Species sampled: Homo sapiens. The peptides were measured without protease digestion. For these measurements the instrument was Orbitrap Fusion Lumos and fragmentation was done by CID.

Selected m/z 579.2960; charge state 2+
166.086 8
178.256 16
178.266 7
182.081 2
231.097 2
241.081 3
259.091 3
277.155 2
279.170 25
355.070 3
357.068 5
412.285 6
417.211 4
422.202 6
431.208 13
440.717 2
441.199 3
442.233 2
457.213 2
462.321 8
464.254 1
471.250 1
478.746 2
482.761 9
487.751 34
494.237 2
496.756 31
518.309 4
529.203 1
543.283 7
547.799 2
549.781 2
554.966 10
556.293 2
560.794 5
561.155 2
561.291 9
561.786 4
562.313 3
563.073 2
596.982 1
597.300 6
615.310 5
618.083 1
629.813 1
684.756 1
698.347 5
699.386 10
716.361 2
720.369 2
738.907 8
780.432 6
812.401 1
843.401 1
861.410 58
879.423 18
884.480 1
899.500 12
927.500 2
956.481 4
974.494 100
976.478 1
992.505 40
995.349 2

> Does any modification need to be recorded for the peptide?
The answer is no.

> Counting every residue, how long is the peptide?
It contains 9 residues.

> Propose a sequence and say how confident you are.
  EESLRTYLF	99%

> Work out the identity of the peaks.
166.086 (y1), 231.097 (a2), 241.081 (b2-H2O), 259.091 (b2), 277.155 (internal-YL), 279.170 (y2), 431.208 (b7-H2O^2+), 441.199 (b4-H2O), 442.233 (y3), 487.751 (b8-H2O^2+), 496.756 (b8^2+), 543.283 (y4), 597.300 (b5-H2O), 615.310 (b5), 698.347 (b6-H2O), 699.386 (y5), 716.361 (b6), 861.410 (b7-H2O), 879.423 (b7), 899.500 (y7), 974.494 (b8-H2O), 992.505 (b8)

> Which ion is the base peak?
You are looking at b8-H2O at m/z 974.494, which corresponds to the first 8 residues (EESLRTYL), charge 1+ after loss of water.

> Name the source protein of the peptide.
Eukaryotic translation initiation factor 3 subunit C-like protein (EIF3CL, B5ME19), residues 786 to 794 (shared; other genes: 1).

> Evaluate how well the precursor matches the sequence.
The theoretical m/z is 579.2955, which gives an error of +0.9 ppm.